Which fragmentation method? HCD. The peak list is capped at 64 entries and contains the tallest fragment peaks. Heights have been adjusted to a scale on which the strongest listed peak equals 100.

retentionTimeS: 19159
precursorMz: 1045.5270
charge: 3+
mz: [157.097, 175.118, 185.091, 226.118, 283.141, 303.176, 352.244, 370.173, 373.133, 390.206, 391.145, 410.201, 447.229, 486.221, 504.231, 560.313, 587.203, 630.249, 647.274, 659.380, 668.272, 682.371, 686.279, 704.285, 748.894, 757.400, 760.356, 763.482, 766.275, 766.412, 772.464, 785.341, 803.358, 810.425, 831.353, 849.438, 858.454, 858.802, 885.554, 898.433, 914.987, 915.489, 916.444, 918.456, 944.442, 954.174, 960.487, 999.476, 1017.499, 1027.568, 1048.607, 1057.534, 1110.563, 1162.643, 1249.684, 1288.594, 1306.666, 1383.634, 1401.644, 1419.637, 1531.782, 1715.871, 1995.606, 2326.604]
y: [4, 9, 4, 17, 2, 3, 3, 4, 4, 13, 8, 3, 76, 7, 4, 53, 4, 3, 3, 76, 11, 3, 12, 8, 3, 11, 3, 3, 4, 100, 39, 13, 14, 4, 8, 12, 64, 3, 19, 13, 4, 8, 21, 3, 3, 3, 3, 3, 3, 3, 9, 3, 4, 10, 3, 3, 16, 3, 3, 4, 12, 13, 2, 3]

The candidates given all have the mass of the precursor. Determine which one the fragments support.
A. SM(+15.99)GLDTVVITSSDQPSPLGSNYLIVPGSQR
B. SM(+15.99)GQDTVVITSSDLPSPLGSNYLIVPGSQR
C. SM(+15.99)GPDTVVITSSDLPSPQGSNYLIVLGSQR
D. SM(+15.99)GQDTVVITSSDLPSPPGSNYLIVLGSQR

C

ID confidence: almost certain, 99%
Peak labels:
- 766.412: y14^2
- 447.229: y4
- 659.380: y6
- 858.454: y16^2
- 560.313: y5
- 772.464: y7
- 916.444: b9
- 885.554: y8
- 226.118: int PQ
- 803.358: b8
- 898.433: b9-H2O
- 390.206: y3
- 785.341: b8-H2O
- 849.438: y16-H2O^2
- 686.279: b7-H2O
- 757.400: y14-H2O^2
- 1162.643: y10
- 175.118: y1
- 1048.607: y9
- 391.145: int TSSD
- 915.489: y17^2+i
- 704.285: b7
- 185.091: int PS
- 914.987: y17^2
- 157.097: int PS-CO
- 587.203: b6-H2O
- 999.476: b10-H2O
- 647.274: int PQGSNY
- 410.201: int PSPQ
- 1401.644: b14-H2O
- 303.176: y2
- 1017.499: b10
- 1249.684: y11
- 283.141: int PQG